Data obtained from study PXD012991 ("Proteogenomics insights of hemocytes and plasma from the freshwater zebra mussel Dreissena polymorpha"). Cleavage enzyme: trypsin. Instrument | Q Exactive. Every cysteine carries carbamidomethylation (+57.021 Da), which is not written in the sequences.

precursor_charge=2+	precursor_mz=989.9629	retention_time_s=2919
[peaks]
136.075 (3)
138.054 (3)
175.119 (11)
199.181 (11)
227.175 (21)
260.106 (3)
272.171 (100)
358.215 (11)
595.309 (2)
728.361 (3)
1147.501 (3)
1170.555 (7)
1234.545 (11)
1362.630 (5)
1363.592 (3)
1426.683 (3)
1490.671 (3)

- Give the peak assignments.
  * 175.12 = y1
* 272.17 = y2
* 728.36 = y6
* 1234.55 = y11
* 1490.67 = y13
* 227.18 = b2
* 358.22 = b3
* 1170.56 = y11-64
* 199.18 = a2
* 260.11 = MQ internal

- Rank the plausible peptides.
  ILMMQQSGSM[Oxidation]QNINDPR
Confidence in the match: 99%

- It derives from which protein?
  STI1/HOP DP domain-containing protein (DPMN_087679, A0A9D4QVU0), residues 153 to 169; it is shared, with other genes numbering 1.

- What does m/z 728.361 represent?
  Identity of m/z 728.361: y6 - the last 6 residues (NINDPR), charge 1+.

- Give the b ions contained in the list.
  b2 and b3.

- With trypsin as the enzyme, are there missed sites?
  None present.